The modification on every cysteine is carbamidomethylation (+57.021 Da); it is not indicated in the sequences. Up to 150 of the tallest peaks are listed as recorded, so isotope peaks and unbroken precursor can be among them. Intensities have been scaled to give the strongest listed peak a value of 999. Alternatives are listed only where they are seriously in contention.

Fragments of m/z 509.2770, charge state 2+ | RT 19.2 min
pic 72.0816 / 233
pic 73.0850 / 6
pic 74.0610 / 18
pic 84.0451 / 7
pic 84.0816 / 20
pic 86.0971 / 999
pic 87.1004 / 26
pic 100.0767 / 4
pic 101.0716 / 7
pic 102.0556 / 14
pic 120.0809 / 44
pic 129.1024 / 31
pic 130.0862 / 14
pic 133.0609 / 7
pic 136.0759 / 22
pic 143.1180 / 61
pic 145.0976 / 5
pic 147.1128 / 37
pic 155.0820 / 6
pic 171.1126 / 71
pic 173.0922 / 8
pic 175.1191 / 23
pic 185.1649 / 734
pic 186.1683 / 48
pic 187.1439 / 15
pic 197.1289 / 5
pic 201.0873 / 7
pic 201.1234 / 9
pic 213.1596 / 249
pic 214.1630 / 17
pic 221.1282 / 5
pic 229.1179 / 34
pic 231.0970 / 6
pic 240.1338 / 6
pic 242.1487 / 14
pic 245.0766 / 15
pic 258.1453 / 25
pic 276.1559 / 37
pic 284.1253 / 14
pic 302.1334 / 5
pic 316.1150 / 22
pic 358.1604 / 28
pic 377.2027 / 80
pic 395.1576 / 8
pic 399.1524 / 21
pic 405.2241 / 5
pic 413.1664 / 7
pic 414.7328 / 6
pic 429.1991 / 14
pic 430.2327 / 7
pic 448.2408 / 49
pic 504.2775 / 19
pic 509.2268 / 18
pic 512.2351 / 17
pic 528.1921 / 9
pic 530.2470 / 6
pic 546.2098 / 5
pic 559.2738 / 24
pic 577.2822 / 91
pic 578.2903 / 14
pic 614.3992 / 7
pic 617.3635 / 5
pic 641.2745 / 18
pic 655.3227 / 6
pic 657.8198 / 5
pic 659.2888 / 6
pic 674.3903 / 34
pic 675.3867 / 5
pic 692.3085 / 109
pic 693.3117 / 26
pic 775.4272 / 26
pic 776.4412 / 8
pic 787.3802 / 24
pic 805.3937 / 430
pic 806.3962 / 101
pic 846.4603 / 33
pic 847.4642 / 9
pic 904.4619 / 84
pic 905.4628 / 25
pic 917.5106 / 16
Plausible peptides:
1. IVLDEATEK, probability 99%
Elemental formula: C44H76N10O17 | Monoisotopic mass: 1016.5390 Da | Precursor mass error: +0.4 ppm | Bond coverage: 8 of 8 | Taxon: Myxococcus xanthus | Residues whose order the peaks leave open: none
Fragment matches: immonium V (72.0816) | immonium V M+1 (73.0850) | immonium T (74.0610) | immonium E-H2O (84.0451) | immonium K-NH3 (84.0816) | immonium L/I (86.0971) | immonium L/I M+1 (87.1004) | immonium E (102.0556) | y1-H2O (129.1024) | y1-NH3 (130.0862) | int. AT-CO (145.0976) | y1 (147.1128) | int. AT-H2O (155.0820) | int. AT (173.0922) | a2 (185.1649) | a2 M+1 (186.1683) | int. EA (201.0873) | int. LD-CO (201.1234) | b2 (213.1596) | b2 M+1 (214.1630) | int. LD (229.1179) | int. TE (231.0970) | int. DE (245.0766) | y2-H2O (258.1453) | y2 (276.1559) | int. EAT-H2O (284.1253) | int. EAT (302.1334) | int. DEA (316.1150) | int. LDE (358.1604) | y3 (377.2027) | int. LDEA (429.1991) | y4-H2O (430.2327) | y4 (448.2408) | y5-H2O (559.2738) | y5 (577.2822) | y5 M+1 (578.2903) | y6 (692.3085) | y6 M+1 (693.3117) | y7-H2O (787.3802) | y7 (805.3937) | y7 M+1 (806.3962) | y8 (904.4619) | y8 M+1 (905.4628)

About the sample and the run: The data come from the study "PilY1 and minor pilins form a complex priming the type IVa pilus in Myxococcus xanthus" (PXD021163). Species sampled: Myxococcus xanthus DK 1622. The sample: strain: DK1622 derivative. The enzyme used for digestion was trypsin. MS used: Q Exactive.